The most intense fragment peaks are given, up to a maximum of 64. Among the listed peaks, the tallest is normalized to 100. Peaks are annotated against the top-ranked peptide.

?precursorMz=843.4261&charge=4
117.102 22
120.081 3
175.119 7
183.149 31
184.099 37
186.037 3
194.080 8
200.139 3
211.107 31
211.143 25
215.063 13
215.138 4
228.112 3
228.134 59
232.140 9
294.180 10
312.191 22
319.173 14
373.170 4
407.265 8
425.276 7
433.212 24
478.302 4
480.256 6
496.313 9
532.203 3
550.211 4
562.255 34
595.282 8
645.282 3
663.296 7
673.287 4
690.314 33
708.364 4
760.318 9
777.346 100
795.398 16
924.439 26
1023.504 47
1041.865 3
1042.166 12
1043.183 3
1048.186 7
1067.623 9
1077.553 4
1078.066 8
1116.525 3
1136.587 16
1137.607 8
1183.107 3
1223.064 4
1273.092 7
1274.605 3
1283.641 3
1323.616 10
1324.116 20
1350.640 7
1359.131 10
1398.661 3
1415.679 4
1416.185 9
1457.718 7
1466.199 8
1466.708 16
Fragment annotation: 175.119 (y1+); 232.140 (y2+); 319.173 (y3+); 433.212 (y4+); 562.255 (y5+); 690.314 (y6+); 777.346 (y7+); 1116.525 (y20++); 1416.185 (y26++); 1466.708 (y27++); 1048.186 (y29+++); 228.134 (b2+); 673.287 (y6-NH3+); 760.318 (y7-NH3+); 1350.640 (y25-H2O++); 1457.718 (y27-H2O++); 211.107 (b2-NH3+); 200.139 (a2+); 183.149 (PL-CO internal); 211.143 (PL internal); 215.138 (LT internal); 294.180 (PLT-H2O internal); 312.191 (PLT internal); 373.170 (SGLD internal); 425.276 (PLTL internal); 496.313 (PLTLA internal)
Proposed sequence: VQPLTLATTNVRPGTVC[+57.0215]LLSGLDWSQENSGR isolated at M+1
Match probability: 65%
Competing matches: VQPLTLATTN[+0.9840]VRPGTVC[+57.0215]LLSGLDWSQENSGR [25%]
Protein: Probable inactive serine protease 37 (PRSS37, A4D1T9)
Protein positions: 115-145
Species: Homo sapiens
Neutral mass: 3369.675 Da (M+1 peak)

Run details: Source organism: Homo sapiens. Protease for the digest: trypsin. MS2 fragmentation method: HCD.